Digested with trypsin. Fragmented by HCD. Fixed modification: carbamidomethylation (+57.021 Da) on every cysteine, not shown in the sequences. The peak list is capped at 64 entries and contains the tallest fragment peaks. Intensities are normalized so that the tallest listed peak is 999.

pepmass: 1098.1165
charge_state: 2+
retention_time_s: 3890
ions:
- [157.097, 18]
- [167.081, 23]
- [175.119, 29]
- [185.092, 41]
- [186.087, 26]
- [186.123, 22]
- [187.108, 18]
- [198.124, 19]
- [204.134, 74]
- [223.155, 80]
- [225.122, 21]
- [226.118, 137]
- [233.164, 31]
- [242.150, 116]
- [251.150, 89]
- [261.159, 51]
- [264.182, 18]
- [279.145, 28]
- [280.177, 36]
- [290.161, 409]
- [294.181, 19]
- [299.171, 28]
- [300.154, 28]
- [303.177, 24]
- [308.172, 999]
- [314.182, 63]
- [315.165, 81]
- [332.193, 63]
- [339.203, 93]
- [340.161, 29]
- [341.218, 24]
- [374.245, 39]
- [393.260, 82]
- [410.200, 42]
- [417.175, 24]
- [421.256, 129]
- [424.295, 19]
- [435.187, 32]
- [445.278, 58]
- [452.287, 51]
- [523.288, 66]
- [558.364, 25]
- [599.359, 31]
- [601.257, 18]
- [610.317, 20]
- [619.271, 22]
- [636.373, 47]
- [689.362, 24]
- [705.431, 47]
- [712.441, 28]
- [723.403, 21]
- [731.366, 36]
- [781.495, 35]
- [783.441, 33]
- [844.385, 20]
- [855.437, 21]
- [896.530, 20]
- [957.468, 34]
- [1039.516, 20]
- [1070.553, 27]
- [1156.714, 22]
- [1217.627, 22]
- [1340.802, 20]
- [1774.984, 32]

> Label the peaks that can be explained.
PS-CO internal	157.097
PS-H2O internal	167.081
PS internal	185.092
QG internal	186.087
y2-H2O+	186.123
y2-NH3+	187.108
PQ-CO internal	198.124
y2+	204.134
LH-CO internal	223.155
PQ internal	226.118
IF-CO internal	233.164
QL internal	242.150
LH internal	251.150
IF internal	261.159
a3+	280.177
b3-H2O+	290.161
IQG internal	299.171
b3+	308.172
y3-H2O+	314.182
y3-NH3+	315.165
y3+	332.193
PQL internal	339.203
LIF internal	374.245
a4+	393.260
b4+	421.256
PSYS internal	435.187
y4+	445.278
PQLI internal	452.287
PSPQL internal	523.288
y5+	558.364
PQLIF internal	599.359
PSYSPS internal	619.271
PSPQLI internal	636.373
b13++	689.362
y6+	705.431
PQLIFI internal	712.441
b8+	855.437
b10+	1039.516
y10+	1156.714
y12+	1340.802
y16+	1774.984

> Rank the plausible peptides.
GLHLPSYSPSPQLIFIIQGK
ID confidence: 0.99
Not ruled out: nothing close

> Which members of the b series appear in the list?
b3, b4, b8, b10 and b13.

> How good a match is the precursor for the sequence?
Since the calculated m/z is 1098.1148, the error works out to +1.6 ppm.